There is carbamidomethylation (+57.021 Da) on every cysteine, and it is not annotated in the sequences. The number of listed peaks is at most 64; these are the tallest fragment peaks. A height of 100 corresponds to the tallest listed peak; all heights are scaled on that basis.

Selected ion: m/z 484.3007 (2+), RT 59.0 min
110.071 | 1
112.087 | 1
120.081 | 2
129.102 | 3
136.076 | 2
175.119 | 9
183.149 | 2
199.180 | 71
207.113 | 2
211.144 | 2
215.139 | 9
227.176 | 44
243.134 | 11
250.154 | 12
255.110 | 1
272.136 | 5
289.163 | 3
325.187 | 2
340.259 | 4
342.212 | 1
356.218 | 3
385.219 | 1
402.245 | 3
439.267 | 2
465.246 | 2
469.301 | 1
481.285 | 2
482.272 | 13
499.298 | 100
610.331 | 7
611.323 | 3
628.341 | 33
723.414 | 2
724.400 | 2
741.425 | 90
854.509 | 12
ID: LLLEPLNR
Confidence: firm, 99%
PTMs: none | Formula: C44H78N12O12 | Share of listed intensity explained: 96% | Bond coverage: 7 of 7 | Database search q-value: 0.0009
Explained peaks: {"imm. R-NH3": 112.087, "y1": 175.119, "internal PL-CO": 183.149, "a2": 199.180, "internal PL": 211.144, "internal LE-CO": 215.139, "b2": 227.176, "internal LE": 243.134, "y4++": 250.154, "y2-NH3": 272.136, "y2": 289.163, "internal PLN": 325.187, "b3": 340.259, "internal LLE": 356.218, "y3-NH3": 385.219, "y3": 402.245, "b4": 469.301, "y4-H2O": 481.285, "y4-NH3": 482.272, "y4": 499.298, "y5-H2O": 610.331, "y5": 628.341, "y6-H2O": 723.414, "y6-NH3": 724.400, "y6": 741.425, "y7": 854.509}

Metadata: The digest was prepared with trypsin. The peptide ions were fragmented by HCD; the mass spectrometer was Orbitrap Exploris 480.